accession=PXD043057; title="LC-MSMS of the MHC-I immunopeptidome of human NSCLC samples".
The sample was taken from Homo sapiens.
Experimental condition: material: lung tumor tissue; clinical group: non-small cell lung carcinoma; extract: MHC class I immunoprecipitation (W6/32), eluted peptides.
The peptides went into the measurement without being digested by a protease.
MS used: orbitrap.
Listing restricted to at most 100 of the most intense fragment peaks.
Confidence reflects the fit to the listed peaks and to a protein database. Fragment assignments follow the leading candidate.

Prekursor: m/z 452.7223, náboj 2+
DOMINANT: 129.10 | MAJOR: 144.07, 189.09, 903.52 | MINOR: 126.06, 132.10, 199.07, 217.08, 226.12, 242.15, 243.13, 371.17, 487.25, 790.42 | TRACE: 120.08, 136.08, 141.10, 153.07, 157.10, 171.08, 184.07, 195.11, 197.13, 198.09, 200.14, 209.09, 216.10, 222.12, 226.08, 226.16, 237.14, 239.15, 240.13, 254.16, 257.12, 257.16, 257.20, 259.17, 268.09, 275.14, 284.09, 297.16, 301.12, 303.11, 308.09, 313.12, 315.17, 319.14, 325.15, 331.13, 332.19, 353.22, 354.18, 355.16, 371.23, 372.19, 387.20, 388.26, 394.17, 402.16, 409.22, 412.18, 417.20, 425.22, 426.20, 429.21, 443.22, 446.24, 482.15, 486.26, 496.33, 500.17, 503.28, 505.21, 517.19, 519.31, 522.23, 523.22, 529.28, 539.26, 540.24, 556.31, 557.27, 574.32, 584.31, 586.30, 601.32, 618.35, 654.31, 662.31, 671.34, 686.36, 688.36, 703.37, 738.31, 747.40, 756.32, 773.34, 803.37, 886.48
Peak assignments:
| m/z | ion |
|---|---|
| 132.10 | y1 |
| 189.09 | a2 |
| 199.07 | b2-H2O |
| 217.08 | b2 |
| 242.15 | y2-H2O |
| 243.13 | y2-NH3 |
| 301.12 | internal NAD |
| 313.12 | b3-H2O |
| 315.17 | internal ADK |
| 331.13 | b3 |
| 371.23 | y3-NH3 |
| 372.19 | internal DKQ |
| 388.26 | y3 |
| 402.16 | b4 |
| 429.21 | internal NADK |
| 443.22 | internal ADKQ |
| 486.26 | y4-NH3 |
| 500.17 | b5-NH3 |
| 503.28 | y4 |
| 517.19 | b5 |
| 556.31 | y5-H2O |
| 574.32 | y5 |
| 671.34 | y6-NH3 |
| 688.36 | y6 |
| 756.32 | b7-NH3 |
| 773.34 | b7 |
Match: DTNADKQL
Chance of being right: 99%
Elemental formula: C36H61N11O16
Precursor mass error: +0.3 ppm
Backbone bonds with an ion: 5 of 7
Protein: Protein S100-A9 (S100A9, P06702)
Residues: 67-74
Organism: Homo sapiens
Measured neutral mass: 903.430 Da
Order not shown by the fragments: D1-T2, K6-Q7